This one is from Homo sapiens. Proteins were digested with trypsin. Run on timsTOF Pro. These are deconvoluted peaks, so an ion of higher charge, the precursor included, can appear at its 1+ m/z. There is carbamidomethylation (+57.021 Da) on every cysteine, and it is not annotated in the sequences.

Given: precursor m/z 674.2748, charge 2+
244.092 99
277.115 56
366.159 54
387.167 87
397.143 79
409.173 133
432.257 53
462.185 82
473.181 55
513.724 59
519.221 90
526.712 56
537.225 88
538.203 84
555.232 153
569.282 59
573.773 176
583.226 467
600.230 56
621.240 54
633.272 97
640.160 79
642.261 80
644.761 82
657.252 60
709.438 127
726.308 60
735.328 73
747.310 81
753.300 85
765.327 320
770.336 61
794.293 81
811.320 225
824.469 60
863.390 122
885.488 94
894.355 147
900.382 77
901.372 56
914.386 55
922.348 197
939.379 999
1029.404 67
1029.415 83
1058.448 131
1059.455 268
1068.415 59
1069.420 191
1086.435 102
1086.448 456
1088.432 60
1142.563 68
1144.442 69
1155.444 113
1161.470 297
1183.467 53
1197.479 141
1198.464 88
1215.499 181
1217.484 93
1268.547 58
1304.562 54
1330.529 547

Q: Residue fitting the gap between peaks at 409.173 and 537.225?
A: Taking the difference yields 128.052, in agreement with glutamine (Q), residue mass 128.059.

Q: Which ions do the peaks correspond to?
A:
* 409.173 = y3 +FEN
* 537.225 = y4 +Q
* 765.327 = y6 +PM
* 1161.470 = y10
* 583.226 = b5
* 811.320 = b7 +PM
* 939.379 = b8 +Q
* 1086.448 = b9 +F
* 1215.499 = b10 +E
* 244.092 = y2-H2O
* 519.221 = y4-H2O
* 747.310 = y6-H2O
* 1144.442 = y10-NH3
* 922.348 = b8-NH3
* 1069.420 = b9-NH3
* 1197.479 = b10-H2O
* 1198.464 = b10-NH3
* 555.232 = a5
* 1058.448 = a9
* 366.159 = int HPM
* 633.272 = int PMQFE

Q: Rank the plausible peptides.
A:
1) WSDGHPMQFEN: secure